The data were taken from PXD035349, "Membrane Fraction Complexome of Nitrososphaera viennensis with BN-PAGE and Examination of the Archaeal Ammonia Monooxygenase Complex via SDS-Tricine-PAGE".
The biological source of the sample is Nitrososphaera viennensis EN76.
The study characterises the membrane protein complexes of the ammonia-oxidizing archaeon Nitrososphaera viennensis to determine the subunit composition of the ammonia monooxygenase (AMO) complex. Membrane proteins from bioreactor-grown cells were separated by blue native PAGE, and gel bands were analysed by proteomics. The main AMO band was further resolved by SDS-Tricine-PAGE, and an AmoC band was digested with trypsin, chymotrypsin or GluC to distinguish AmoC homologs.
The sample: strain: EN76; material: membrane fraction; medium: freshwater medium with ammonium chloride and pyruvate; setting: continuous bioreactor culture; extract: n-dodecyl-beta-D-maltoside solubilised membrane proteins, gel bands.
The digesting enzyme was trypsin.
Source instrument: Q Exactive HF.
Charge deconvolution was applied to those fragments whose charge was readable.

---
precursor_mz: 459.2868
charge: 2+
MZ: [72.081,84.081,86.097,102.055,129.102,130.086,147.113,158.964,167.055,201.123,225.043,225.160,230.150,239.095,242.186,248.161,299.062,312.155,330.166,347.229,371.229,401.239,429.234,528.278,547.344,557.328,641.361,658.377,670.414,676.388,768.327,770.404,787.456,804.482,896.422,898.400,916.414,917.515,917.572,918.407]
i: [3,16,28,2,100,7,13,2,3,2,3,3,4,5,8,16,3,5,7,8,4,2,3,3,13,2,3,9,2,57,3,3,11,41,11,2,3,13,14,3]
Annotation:
  147.113 y1 +K
  248.161 y2 +T
  347.229 y3 +V
  547.344 y5 +SI
  676.388 y6 +E
  804.482 y7 +K
  242.186 b2 +LK
  371.229 b3 +E
  670.414 b6 +SIV
  129.102 y1-H2O
  130.086 y1-NH3
  230.150 y2-H2O
  658.377 y6-H2O
  787.456 y7-NH3
  225.160 b2-NH3
  917.572 precursor
  201.123 int. SI
  312.155 int. ESI-H2O
  330.166 int. ESI
  401.239 int. SIVT
  429.234 int. ESIV
  72.081 immonium V
  84.081 immonium K-NH3
  86.097 immonium L/I
  102.055 immonium E
Leading candidate: LKESIVTK (confident, 99%)
Theoretical neutral mass: 916.5593 Da; Precursor error: -0.3 ppm; Intensity explained: 86%; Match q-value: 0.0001; Stretches of unproven order: S4-I5